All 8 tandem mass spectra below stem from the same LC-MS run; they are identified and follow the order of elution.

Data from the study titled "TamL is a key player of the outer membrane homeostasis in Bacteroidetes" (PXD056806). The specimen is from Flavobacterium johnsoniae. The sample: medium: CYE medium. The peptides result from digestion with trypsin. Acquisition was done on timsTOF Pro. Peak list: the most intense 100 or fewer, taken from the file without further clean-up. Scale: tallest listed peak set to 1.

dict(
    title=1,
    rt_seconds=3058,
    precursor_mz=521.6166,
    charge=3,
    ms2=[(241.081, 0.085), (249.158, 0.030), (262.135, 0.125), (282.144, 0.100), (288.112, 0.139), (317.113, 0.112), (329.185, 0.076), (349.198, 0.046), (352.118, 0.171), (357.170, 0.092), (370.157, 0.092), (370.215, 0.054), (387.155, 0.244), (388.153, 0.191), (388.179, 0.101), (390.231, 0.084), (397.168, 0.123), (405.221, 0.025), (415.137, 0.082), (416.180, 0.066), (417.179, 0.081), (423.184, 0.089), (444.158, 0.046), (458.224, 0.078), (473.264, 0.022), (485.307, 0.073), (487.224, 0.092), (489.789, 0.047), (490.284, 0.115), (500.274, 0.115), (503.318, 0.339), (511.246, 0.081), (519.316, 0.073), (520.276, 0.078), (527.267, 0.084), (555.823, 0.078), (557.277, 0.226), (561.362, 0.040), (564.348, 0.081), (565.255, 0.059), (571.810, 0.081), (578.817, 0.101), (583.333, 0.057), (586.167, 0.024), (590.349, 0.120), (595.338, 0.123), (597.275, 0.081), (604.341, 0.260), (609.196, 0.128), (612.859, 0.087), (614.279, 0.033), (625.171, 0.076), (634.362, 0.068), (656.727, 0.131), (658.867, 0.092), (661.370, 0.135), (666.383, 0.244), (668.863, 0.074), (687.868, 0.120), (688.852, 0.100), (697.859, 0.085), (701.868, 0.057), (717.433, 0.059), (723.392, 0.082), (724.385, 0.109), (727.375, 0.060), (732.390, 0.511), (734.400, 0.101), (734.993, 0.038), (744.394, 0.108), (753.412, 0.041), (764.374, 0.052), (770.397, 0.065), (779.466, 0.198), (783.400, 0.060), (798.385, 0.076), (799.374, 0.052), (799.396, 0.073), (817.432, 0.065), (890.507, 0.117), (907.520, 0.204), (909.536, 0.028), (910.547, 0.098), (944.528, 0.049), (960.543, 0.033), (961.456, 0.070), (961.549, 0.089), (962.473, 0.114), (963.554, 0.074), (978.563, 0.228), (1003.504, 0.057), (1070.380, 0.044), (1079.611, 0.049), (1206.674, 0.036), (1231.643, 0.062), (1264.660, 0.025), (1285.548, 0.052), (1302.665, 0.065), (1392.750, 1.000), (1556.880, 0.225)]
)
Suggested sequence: VAGEEVAQLYLKDK, probability 0.99
Calculated monoisotopic mass: 1561.8352 Da
Precursor mass error: -4.6 ppm
Share of listed intensity explained: 37%
Cleavages seen: 10 of 13
Protein match: Periplasmic beta-glucosidase (SAMN05444388_101366, A0A1M5GDM2)
Position in protein: 656-669
Identified fragments: y2 = 262.135, y3 = 390.231, y4 = 503.318, y5 = 666.383, y6 = 779.466, y7 = 907.520, y8 = 978.563, y8^2+ = 489.789, y10 = 1206.674, y12 = 1392.750, y13^2+ = 732.390, b4 = 357.170, y4-H2O = 485.307, y7-NH3 = 890.507, y8-H2O = 960.543, y8-NH3 = 961.549, y10-NH3^2+ = 595.338, y12-H2O^2+ = 687.868, y13-H2O^2+ = 723.392, a4 = 329.185, internal YLKD = 520.276

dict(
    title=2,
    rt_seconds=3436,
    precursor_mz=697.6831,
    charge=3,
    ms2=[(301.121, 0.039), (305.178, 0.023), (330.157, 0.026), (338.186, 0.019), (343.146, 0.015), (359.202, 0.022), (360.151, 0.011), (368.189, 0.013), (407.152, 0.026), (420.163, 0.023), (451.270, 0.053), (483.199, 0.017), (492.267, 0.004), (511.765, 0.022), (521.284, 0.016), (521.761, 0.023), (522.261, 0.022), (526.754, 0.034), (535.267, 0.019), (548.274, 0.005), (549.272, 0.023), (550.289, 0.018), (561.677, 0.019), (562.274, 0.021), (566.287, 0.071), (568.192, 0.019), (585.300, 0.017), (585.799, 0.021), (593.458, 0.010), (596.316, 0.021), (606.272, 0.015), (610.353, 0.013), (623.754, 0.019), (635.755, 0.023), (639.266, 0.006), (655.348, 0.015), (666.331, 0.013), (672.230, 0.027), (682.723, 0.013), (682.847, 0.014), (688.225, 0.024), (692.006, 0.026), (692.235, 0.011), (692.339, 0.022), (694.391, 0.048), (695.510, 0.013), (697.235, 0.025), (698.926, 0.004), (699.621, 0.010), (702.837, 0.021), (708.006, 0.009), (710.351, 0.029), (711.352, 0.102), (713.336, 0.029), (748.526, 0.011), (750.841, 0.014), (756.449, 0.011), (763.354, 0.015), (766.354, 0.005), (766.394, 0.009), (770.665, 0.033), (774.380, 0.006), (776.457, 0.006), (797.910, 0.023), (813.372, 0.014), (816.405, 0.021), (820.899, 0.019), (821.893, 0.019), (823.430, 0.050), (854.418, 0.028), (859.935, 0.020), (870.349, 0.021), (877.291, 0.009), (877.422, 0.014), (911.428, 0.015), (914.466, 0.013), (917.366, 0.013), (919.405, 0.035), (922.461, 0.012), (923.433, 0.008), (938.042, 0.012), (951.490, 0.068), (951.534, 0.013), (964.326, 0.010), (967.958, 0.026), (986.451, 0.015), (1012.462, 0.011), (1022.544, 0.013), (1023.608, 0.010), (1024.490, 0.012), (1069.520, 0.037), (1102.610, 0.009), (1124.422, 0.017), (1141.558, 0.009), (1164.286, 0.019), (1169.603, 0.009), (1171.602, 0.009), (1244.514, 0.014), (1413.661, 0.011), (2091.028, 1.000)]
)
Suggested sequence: RDLYYPNFAQEKDYLR, probability 0.99
Calculated monoisotopic mass: 2090.0221 Da
Precursor mass error: +2.5 ppm
Share of listed intensity explained: 58%
Cleavages seen: 9 of 15
Protein match: Probable protein-translocating porin PorT (SAMN05444388_101475, A0A1M6QV27)
Position in protein: 101-116
Identified fragments: y3 = 451.270, y4 = 566.287, y5 = 694.391, y6 = 823.430, y7 = 951.490, y8 = 1022.544, y8^2+ = 511.765, y9 = 1169.603, y9^2+ = 585.300, y15^2+ = 967.958, b5 = 711.352, b7 = 922.461, b8 = 1069.520, b8^2+ = 535.267, b13^2+ = 820.899, y4-NH3 = 549.272, b3-NH3 = 368.189, b8-NH3^2+ = 526.754, b9-NH3^2+ = 562.274, prec-NH3^3+ = 692.006, prec = 2091.028, y9^2+ isotope = 585.799, prec-NH3^3+ isotope = 692.339

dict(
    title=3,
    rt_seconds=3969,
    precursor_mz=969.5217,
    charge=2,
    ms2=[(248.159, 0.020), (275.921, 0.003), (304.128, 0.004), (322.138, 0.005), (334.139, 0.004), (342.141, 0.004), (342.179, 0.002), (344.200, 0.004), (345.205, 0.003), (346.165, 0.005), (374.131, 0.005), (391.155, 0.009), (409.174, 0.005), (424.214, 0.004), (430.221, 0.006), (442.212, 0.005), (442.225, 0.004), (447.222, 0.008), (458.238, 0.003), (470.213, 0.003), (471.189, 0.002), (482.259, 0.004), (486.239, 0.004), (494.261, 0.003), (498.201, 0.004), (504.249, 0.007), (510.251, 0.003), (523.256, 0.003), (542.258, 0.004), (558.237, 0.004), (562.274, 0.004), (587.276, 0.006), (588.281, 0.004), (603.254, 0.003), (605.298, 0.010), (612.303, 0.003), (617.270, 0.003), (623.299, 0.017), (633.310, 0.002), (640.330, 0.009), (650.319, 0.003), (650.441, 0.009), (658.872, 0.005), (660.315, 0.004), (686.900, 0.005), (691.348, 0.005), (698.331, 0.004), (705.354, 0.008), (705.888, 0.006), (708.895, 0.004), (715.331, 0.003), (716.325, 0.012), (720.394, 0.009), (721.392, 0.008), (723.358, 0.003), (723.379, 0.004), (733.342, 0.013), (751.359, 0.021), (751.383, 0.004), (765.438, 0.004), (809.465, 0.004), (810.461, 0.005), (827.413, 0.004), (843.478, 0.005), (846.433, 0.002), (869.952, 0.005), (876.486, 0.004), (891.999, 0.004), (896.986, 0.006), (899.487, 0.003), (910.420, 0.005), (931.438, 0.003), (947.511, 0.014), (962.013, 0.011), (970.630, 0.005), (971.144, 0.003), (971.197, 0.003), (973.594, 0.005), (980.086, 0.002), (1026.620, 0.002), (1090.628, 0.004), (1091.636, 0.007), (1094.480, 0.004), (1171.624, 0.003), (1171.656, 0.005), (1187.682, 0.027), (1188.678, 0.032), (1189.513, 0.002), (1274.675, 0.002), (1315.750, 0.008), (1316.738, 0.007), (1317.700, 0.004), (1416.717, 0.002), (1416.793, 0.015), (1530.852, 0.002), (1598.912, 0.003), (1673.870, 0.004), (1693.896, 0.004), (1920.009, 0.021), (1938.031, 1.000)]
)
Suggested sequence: GTYSLTQPTIRPIFDTK, probability 0.90
Calculated monoisotopic mass: 1937.0258 Da
Precursor mass error: +1.6 ppm
Share of listed intensity explained: 78%
Cleavages seen: 10 of 16
Protein match: Quinol:cytochrome c oxidoreductase iron-sulfur protein (SAMN05444388_101280, A0A1M5G6W1)
Position in protein: 466-482
Identified fragments: y2 = 248.159, y4 = 510.251, y6 = 720.394, y7 = 876.486, y9 = 1090.628, y10 = 1187.682, y11 = 1315.750, y12 = 1416.793, y12^2+ = 708.895, y13^2+ = 765.438, b3 = 322.138, b4 = 409.174, b6 = 623.299, b7 = 751.359, y3-NH3 = 346.165, b3-H2O = 304.128, b4-H2O = 391.155, b5-H2O = 504.249, b6-H2O = 605.298, b7-H2O = 733.342, b9-H2O = 931.438, b13-H2O^2+ = 705.888, b15-NH3 = 1673.870, prec = 1938.031, y6 isotope = 721.392, y10 isotope = 1188.678

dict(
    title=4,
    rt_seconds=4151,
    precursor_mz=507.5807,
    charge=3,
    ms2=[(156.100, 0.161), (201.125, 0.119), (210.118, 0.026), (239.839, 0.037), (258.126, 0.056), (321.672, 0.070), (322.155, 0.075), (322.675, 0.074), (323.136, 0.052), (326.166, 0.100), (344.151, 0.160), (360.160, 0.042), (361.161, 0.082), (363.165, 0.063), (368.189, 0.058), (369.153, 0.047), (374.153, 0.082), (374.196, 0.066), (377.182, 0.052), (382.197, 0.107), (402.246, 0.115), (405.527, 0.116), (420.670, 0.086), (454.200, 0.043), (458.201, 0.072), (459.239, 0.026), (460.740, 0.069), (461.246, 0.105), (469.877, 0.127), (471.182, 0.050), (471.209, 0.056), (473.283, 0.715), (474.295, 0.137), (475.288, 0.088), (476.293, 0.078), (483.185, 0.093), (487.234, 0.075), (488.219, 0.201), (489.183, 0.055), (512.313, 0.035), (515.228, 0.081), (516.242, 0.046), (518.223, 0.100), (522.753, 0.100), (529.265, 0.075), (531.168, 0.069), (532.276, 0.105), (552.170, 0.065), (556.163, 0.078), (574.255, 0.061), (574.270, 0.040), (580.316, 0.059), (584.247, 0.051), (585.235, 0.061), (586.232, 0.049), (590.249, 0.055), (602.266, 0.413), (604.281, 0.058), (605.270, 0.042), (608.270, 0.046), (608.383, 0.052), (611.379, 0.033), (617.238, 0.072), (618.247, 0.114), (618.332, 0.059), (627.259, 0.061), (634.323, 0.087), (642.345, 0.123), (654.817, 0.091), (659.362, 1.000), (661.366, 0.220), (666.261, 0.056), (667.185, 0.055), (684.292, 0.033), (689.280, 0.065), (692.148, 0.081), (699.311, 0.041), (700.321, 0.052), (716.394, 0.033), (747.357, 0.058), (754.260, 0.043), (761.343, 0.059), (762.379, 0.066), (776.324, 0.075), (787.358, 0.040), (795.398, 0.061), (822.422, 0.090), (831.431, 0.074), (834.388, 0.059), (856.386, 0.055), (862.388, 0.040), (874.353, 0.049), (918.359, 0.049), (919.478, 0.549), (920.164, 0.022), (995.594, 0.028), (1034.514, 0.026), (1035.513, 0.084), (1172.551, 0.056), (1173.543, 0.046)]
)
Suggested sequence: DIMQNPYWAINR, probability 0.99
Calculated monoisotopic mass: 1519.7242 Da
Precursor mass error: -2.6 ppm
Share of listed intensity explained: 40%
Cleavages seen: 7 of 11
Protein match: TonB-linked outer membrane protein, SusC/RagA family (SAMN05444388_10228, A0A1M5IBV6)
Position in protein: 423-434
Identified fragments: y3 = 402.246, y4 = 473.283, y5 = 659.362, y6 = 822.422, y7 = 919.478, b3 = 360.160, b4 = 488.219, b5 = 602.266, b6 = 699.311, b7 = 862.388, y5-NH3 = 642.345, y5-NH3^2+ = 321.672, b4-NH3 = 471.182, b5-H2O = 584.247, b5-NH3 = 585.235, a2 = 201.125, internal IMQN = 487.234

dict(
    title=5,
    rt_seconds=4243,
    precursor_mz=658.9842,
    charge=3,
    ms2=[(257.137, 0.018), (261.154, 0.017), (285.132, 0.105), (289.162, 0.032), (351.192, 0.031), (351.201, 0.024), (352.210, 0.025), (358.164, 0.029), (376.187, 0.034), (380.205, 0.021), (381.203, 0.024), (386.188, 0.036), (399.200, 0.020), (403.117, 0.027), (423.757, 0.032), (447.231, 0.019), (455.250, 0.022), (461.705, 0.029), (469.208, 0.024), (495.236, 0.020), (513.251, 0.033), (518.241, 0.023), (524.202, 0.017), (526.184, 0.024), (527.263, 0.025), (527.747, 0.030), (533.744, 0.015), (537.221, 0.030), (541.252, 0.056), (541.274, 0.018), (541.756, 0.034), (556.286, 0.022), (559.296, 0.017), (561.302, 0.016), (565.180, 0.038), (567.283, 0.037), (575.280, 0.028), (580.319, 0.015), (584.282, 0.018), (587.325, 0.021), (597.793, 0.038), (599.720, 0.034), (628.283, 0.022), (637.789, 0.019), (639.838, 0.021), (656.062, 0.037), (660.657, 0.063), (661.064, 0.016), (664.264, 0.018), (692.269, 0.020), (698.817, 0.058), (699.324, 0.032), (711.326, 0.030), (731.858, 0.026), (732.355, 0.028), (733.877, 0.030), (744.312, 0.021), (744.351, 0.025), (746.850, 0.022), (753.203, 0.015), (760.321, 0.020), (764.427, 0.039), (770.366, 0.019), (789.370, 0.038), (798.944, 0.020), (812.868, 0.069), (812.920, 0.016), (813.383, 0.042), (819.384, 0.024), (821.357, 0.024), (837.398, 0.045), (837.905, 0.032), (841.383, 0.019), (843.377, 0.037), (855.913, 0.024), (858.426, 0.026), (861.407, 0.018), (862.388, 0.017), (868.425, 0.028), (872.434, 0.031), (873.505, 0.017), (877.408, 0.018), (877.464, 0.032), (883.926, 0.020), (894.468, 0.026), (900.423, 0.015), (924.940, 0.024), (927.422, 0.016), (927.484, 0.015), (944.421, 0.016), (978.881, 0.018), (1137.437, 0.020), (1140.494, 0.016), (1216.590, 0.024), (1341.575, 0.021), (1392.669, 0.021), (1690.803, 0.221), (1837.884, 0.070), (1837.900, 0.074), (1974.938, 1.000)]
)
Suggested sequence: HFLDAVC(cam)THISDIDFGK, probability 0.98
Calculated monoisotopic mass: 1973.9305 Da
Precursor mass error: +0.1 ppm
Share of listed intensity explained: 55%
Cleavages seen: 11 of 16
Identified fragments: y3 = 351.201, y8 = 894.468, y13^2+ = 731.858, y14^2+ = 789.370, y15 = 1690.803, y16 = 1837.884, b2 = 285.132, b4 = 513.251, b5 = 584.282, b7 = 843.377, b8 = 944.421, b9^2+ = 541.252, b10^2+ = 597.793, b12^2+ = 698.817, b14^2+ = 812.868, y5-H2O = 561.302, y11-H2O^2+ = 637.789, y15-NH3^2+ = 837.398, b3-H2O = 380.205, b4-H2O = 495.236, b15-H2O^2+ = 877.408, a2 = 257.137, a5 = 556.286, prec = 1974.938, internal FLD = 376.187, b9^2+ isotope = 541.756, b12^2+ isotope = 699.324, y13^2+ isotope = 732.355, y15-NH3^2+ isotope = 837.905

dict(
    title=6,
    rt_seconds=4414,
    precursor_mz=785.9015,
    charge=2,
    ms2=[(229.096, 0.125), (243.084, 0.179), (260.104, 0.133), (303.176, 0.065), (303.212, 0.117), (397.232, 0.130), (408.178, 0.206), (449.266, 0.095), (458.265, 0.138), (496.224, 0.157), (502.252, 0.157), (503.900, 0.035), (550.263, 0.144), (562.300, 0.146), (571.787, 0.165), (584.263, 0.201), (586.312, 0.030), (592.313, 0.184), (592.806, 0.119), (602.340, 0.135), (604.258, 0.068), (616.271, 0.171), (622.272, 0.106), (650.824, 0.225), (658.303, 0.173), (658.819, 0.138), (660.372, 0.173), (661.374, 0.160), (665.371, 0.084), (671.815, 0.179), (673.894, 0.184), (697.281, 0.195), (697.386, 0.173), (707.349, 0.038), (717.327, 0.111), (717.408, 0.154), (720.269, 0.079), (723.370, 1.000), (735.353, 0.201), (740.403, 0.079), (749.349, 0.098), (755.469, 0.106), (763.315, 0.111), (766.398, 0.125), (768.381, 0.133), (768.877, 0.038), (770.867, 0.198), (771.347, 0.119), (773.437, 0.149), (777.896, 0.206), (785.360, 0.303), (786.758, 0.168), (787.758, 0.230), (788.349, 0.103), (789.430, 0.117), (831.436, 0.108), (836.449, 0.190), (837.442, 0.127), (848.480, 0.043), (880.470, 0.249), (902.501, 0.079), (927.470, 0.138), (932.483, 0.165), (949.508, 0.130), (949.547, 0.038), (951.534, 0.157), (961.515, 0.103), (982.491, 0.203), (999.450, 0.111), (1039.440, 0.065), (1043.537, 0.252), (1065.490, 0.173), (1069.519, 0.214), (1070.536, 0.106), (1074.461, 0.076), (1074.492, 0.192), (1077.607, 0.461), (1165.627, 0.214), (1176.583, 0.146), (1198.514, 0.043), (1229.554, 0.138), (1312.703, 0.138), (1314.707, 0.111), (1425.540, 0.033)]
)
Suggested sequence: MQFSQILGQDYIK, probability 0.90
Calculated monoisotopic mass: 1569.7861 Da
Precursor mass error: +1.5 ppm
Share of listed intensity explained: 19%
Cleavages seen: 5 of 12
Identified fragments: y6 = 723.370, y7 = 836.449, y8 = 949.547, y9 = 1077.607, b2 = 260.104, b5 = 622.272, b6 = 735.353, b2-NH3 = 243.084, b5-H2O = 604.258, b6-H2O = 717.327

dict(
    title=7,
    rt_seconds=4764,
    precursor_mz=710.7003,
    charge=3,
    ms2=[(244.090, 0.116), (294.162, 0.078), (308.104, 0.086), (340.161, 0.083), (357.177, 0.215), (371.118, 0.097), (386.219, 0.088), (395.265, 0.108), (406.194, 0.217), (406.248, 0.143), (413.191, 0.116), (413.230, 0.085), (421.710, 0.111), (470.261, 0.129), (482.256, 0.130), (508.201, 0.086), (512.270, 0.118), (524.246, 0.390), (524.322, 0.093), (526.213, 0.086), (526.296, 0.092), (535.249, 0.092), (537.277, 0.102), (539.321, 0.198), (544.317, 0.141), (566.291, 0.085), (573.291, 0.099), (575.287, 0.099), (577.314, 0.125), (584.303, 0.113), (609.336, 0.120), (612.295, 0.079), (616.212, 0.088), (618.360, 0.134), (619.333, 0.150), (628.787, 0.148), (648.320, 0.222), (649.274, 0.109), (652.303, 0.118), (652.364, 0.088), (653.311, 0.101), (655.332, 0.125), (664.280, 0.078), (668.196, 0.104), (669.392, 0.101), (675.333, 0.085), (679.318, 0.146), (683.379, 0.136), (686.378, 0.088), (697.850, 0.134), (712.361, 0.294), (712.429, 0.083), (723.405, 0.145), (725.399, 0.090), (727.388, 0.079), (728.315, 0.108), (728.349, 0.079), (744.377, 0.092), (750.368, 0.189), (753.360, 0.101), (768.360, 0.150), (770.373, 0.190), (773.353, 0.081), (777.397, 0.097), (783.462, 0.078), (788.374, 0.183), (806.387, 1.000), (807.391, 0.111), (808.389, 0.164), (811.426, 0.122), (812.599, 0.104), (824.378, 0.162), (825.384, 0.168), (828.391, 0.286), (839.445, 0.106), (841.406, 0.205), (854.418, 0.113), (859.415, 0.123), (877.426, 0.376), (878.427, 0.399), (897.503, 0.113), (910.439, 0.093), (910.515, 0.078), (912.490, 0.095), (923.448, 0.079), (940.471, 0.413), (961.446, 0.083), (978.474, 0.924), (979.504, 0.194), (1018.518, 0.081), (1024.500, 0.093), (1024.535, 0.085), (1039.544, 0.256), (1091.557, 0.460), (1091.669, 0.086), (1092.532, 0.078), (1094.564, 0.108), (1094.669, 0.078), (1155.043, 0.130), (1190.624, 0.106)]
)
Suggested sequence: ENINALDAVVITAGTLESGDK, probability 0.98
Calculated monoisotopic mass: 2129.0852 Da
Precursor mass error: -2.9 ppm
Share of listed intensity explained: 43%
Cleavages seen: 11 of 20
Protein match: Outer membrane cobalamin receptor protein (SAMN05444388_102490, A0A1M5JE59)
Position in protein: 96-116
Identified fragments: y4 = 406.194, y6 = 648.320, y8 = 806.387, y9 = 877.426, y10 = 978.474, y11 = 1091.557, y12 = 1190.624, b2 = 244.090, b3 = 357.177, b7 = 770.373, b8 = 841.406, b9 = 940.471, b10 = 1039.544, y8-H2O = 788.374, y9-H2O = 859.415, y10-NH3 = 961.446, y11-H2O^2+ = 537.277, b5-H2O = 524.246, b8-NH3 = 824.378, b9-NH3 = 923.448, y8 isotope = 807.391, b8-NH3 isotope = 825.384, y9 isotope = 878.427

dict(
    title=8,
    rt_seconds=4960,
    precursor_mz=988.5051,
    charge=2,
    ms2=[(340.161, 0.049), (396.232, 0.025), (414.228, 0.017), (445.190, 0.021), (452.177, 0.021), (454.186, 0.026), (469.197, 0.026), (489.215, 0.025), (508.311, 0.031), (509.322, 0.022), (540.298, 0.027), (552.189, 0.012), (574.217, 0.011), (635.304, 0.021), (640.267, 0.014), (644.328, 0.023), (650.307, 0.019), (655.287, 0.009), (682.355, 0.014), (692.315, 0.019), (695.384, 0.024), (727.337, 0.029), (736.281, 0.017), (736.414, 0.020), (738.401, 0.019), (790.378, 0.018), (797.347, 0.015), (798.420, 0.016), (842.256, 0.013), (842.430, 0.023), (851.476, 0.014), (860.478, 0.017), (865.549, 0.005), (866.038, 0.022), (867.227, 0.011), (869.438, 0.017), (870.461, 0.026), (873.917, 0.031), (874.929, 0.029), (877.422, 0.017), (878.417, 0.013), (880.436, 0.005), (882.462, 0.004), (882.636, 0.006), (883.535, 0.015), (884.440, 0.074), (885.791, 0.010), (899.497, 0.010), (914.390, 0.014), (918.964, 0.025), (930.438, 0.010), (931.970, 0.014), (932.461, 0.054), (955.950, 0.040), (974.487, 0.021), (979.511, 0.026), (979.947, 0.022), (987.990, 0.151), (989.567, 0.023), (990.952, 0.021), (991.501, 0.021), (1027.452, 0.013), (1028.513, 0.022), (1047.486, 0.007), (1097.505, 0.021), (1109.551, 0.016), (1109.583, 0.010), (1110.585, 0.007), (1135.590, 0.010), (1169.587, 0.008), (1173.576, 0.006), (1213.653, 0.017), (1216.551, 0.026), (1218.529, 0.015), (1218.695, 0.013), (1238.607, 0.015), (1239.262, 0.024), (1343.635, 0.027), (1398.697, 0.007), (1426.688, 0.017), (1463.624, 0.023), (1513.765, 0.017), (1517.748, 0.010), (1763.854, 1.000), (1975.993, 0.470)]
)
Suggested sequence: LVPNQEWEEITELFTK, probability 0.90
Calculated monoisotopic mass: 1974.9939 Da
Precursor mass error: +0.9 ppm
Share of listed intensity explained: 53%
Cleavages seen: 6 of 15
Identified fragments: y4 = 508.311, y6 = 738.401, y7 = 851.476, y9 = 1109.583, y14 = 1763.854, y15^2+ = 931.970, b10 = 1238.607, y14-NH3^2+ = 873.917, prec-H2O^2+ = 979.511, prec = 1975.993, internal PNQ = 340.161, internal EWEE = 574.217, internal PNQEW = 655.287, y9 isotope = 1110.585